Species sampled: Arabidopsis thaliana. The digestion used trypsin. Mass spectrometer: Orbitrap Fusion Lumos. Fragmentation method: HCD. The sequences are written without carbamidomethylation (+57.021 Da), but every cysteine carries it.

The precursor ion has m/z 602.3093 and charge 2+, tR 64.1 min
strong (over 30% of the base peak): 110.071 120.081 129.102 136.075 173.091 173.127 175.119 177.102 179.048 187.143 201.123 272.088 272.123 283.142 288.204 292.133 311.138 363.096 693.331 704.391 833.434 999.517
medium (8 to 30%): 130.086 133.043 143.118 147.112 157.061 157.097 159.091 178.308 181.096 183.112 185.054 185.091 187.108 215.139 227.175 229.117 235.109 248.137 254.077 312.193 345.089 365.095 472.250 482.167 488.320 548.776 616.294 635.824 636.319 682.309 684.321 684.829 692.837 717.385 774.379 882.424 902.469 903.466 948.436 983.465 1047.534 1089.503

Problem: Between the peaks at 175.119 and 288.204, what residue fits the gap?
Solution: The step is 113.085; leucine or isoleucine (L/I) has residue mass 113.084 and matches it.

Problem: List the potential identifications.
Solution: GVDVETDSILR
Assignment confidence: 90%

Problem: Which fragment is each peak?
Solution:
* 129.102 = a2
* 157.097 = b2
* 175.119 = y1
* 272.123 = b3
* 288.204 = y2
* 488.320 = y4
* 704.391 = y6
* 833.434 = y7
* 1047.534 = y9